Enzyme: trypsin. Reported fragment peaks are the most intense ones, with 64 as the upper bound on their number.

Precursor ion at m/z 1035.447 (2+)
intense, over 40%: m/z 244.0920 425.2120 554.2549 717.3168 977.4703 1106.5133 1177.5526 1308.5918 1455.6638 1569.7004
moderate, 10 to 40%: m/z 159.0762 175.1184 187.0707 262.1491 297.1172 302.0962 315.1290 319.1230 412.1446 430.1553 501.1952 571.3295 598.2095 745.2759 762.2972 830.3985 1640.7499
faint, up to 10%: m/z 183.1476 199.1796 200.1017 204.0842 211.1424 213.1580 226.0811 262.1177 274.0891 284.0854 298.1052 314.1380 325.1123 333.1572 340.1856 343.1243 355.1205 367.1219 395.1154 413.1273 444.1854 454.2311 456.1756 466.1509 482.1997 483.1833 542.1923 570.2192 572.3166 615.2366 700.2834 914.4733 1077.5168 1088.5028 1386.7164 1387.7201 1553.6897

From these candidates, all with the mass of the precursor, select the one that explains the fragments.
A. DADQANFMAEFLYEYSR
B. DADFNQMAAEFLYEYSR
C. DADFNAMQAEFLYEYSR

A = DADQANFMAEFLYEYSR.

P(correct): 99%
Fragment ions: 159.08 (a2); 175.12 (y1); 187.07 (b2); 200.10 (int. QA); 244.09 (int. DQ); 262.12 (int. NF); 262.15 (y2); 284.09 (b3-18); 302.10 (b3); 315.13 (int. ADQ); 333.16 (int. ANF); 412.14 (b4-18); 413.13 (b4-17); 425.21 (y3); 430.16 (b4); 456.18 (int. YEY); 483.18 (b5-18); 501.20 (b5); 554.25 (y4); 598.21 (b6-17); 615.24 (b6); 700.28 (y5-17); 717.32 (y5); 745.28 (b7-17); 762.30 (b7); 830.40 (y6); 977.47 (y7); 1088.50 (y8-18); 1106.51 (y8); 1177.55 (y9); 1308.59 (y10); 1455.66 (y11); 1569.70 (y12); 1640.75 (y13)